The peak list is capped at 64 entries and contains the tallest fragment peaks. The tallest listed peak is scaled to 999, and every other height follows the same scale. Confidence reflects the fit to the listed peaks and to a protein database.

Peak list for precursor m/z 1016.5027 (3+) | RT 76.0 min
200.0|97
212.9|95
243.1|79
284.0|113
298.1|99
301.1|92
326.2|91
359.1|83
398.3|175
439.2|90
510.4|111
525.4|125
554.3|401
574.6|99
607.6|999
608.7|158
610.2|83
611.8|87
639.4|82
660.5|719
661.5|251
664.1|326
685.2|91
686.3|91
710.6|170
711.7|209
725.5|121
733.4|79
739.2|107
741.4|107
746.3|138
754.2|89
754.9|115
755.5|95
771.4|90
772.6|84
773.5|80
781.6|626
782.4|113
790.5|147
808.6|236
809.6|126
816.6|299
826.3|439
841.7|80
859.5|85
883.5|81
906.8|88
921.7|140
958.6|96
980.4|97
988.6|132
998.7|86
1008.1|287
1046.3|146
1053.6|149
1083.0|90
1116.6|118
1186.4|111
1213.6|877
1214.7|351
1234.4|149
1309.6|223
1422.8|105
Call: GAAPDPEAVQAGDELSAAAIPAGGDGVPVTTSR
Probability: 0.90
Alternatives: none found
Molecular formula: C128H207N37O49
Theoretical neutral mass: 3046.4843 Da
Matched intensity: 52%
Bond coverage: 10 of 32
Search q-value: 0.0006
From protein: Lipoprotein (KEC54_10150, A0A1P8QVV4)
Position in protein: 65-97
Measured neutral mass: 3046.486 Da
Order not shown by the fragments: G1-A3, P4-V9, Q10-S16, A22-G23, G24-D25, G26-V27, P28-R33
Fragment matches: 200.0 = b(3); 607.6 = y(13)^2+; 660.5 = y(6); 661.5 = y(6) 13C; 664.1 = y(14)^2+; 754.9 = b(16)^2+; 781.6 = b(17)-18^2+; 790.5 = b(17)^2+ or b(9)-18; 808.6 = b(9); 809.6 = b(9) 13C; 816.6 = y(8); 826.3 = b(18)^2+; 988.6 = y(10); 1116.6 = y(12); 1213.6 = y(13); 1214.7 = y(13) 13C; 1234.4 = b(28)-18^2+

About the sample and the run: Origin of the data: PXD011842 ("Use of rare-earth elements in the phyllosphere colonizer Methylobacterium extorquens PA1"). Sample origin: Methylorubrum extorquens PA1. The sample: strain: PA1; material: bacterial cells. Enzymatic digestion was performed using trypsin. Recorded with HCD fragmentation (instrument: Orbitrap Fusion). Fragment m/z values are accurate only to about 0.5.